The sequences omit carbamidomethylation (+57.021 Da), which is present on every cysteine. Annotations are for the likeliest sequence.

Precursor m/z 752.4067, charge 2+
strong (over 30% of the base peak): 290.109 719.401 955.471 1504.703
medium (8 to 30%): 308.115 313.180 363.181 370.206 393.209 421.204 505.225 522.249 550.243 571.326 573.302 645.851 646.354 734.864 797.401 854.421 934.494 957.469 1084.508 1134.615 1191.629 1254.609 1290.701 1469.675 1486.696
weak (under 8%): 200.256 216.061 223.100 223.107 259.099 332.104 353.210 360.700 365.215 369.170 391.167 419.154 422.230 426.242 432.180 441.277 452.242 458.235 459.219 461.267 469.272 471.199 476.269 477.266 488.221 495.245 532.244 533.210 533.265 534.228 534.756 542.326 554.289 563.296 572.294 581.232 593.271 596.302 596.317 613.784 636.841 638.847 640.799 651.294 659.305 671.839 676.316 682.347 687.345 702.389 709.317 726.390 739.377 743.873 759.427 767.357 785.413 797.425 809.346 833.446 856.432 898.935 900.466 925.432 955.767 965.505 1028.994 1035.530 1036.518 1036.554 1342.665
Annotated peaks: y3 422.23 | y6 719.40 | y7 833.45 | y8 934.49 | y9 1035.53 | y10 1134.62 | y11 1191.63 | y11^2 596.32 | y12 1290.70 | y12^2 645.85 | b3 313.18 | b4 370.21 | b5 469.27 | b8 785.41 | y12-H2O^2 636.84 | b5-NH3 452.24 | a5 441.28 | y12^2 M+1 646.35
Assignment: NVVGVTTNPSIFQK
Estimated probability: 99%
Mods: none; Molecular formula: C67H110N18O21; Precursor mass error: -6.9 ppm; Bonds covered: 8 of 13; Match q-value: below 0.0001

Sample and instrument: The peptides come from proteins digested with trypsin.